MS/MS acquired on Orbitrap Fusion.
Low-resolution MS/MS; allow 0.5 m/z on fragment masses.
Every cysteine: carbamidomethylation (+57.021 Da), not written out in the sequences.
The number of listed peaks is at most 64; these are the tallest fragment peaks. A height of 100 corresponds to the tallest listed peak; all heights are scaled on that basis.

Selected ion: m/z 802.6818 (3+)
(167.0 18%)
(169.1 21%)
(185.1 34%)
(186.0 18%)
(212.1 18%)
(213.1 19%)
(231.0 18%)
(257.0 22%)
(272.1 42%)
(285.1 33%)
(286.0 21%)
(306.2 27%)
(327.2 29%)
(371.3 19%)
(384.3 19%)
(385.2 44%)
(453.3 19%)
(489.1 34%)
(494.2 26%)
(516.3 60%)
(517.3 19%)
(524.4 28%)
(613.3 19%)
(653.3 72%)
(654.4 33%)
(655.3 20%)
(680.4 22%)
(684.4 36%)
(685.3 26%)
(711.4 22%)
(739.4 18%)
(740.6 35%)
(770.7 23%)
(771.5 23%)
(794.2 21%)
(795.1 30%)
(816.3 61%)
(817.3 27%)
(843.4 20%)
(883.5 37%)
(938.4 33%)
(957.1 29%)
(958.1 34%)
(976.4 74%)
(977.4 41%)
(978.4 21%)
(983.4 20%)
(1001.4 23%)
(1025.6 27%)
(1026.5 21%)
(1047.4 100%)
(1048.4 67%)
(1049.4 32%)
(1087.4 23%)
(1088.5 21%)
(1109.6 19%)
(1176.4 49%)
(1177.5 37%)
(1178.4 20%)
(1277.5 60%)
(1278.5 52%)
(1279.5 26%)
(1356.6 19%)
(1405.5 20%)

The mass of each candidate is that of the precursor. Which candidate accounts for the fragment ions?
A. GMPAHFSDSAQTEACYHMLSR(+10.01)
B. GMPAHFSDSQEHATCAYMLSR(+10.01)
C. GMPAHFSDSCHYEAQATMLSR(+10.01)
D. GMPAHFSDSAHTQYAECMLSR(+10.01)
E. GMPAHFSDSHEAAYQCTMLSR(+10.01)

A. b and y ions matched in the spectrum: 23 for A, 11 for B, 12 for C, 14 for D and 12 for E.

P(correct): 0.99
Interpreted peaks: y1 185.1 | y2 272.1 | y3 385.2 | y4 516.3 | y5 653.3 | y5(2+) 327.2 | y6 816.3 | y7 976.4 | y8 1047.4 | y8(2+) 524.4 | y9 1176.4 | y10 1277.5 | y11 1405.5 | y15(2+) 883.5 | y16(2+) 957.1 | y17(2+) 1025.6 | y19(2+) 1109.6 | b5 494.2 | b8 843.4 | b10 1001.4 | b13(2+) 680.4 | y1-18 167.0 | a6 613.3 | y4 M+1 517.3 | y5 M+1 654.4 | y6 M+1 817.3 | y7 M+1 977.4 | y8 M+1 1048.4 | y9 M+1 1177.5 | y10 M+1 1278.5